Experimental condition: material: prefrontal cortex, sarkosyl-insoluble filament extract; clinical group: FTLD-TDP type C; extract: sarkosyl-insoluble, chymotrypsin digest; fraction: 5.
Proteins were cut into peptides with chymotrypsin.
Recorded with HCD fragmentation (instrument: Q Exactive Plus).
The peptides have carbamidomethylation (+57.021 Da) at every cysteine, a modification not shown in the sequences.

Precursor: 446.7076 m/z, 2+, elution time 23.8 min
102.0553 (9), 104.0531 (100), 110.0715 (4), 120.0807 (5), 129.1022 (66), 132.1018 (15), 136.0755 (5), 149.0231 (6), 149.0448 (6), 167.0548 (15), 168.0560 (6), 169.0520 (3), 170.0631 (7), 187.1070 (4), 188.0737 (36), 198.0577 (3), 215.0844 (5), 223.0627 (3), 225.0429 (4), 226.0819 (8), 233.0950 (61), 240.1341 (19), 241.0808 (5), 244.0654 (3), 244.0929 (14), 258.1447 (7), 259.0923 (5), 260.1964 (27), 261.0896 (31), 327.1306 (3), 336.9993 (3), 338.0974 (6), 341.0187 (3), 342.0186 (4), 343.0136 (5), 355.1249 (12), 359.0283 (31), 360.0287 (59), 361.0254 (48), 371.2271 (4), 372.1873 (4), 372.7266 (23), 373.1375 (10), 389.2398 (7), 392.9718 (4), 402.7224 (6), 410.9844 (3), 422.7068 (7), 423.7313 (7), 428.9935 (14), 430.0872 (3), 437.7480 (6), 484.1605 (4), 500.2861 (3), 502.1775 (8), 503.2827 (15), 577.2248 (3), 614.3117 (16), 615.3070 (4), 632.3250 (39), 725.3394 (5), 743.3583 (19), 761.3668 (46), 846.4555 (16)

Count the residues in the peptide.
The peptide is 7 residues long.

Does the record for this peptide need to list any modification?
Nope.

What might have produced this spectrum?
MEENEKL, near certain

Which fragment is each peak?
102.0553: imm(E) | 104.0531: imm(M) | 132.1018: y1 | 226.0819: internal-EN-H2O | 233.0950: a2 | 240.1341: internal-EK-H2O | 241.0808: internal-EE-H2O | 244.0929: internal-EN | 258.1447: internal-EK | 259.0923: internal-EE | 260.1964: y2 | 261.0896: b2 | 355.1249: internal-EEN-H2O | 371.2271: y3-H2O | 372.1873: internal-NEK | 373.1375: internal-EEN | 389.2398: y3 | 502.1775: internal-EENE | 503.2827: y4 | 614.3117: y5-H2O | 632.3250: y5 | 743.3583: y6-H2O | 761.3668: y6

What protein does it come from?
B-cell receptor-associated protein 29 (BCAP29, Q9UHQ4), residues 152 to 158.